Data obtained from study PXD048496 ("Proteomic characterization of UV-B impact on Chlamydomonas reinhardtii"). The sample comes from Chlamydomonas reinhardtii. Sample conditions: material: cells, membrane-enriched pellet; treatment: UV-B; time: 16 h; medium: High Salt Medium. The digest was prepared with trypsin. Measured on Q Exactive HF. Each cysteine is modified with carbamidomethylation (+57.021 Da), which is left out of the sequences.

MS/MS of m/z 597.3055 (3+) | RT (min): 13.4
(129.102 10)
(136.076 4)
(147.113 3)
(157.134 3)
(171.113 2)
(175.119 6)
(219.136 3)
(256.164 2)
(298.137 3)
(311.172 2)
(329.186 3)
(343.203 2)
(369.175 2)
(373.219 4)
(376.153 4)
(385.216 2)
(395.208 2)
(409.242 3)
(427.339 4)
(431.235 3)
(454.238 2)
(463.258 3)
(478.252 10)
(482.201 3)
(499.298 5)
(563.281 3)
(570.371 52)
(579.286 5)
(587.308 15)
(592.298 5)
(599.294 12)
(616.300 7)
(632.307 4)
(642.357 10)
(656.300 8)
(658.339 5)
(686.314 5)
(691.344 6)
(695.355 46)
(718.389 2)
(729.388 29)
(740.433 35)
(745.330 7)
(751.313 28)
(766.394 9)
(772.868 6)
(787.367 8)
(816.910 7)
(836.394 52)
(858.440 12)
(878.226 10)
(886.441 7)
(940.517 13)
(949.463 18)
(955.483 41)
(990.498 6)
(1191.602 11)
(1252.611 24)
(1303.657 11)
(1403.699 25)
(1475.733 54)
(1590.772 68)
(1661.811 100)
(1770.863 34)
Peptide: KADATALEEVSNRTER
How sure: very likely, 90%
PTMs: none
Formula: C72H124N24O29
Theoretical neutral mass: 1788.8966 Da
Matched intensity: 29%
Bonds covered: 7 of 15
Protein: C1q domain-containing protein (CHLRE_02g118750v5, A0A2K3E3H6)
Position in protein: 228-243
Precursor neutral mass: 1788.895 Da
Peaks accounted for:
  1661.811 y15
  1590.772 y14
  1475.733 y13
  1303.657 y11
  175.119 y1
  990.498 y8
  298.137 b3-NH3
  431.235 y7(2+)
  369.175 b4-NH3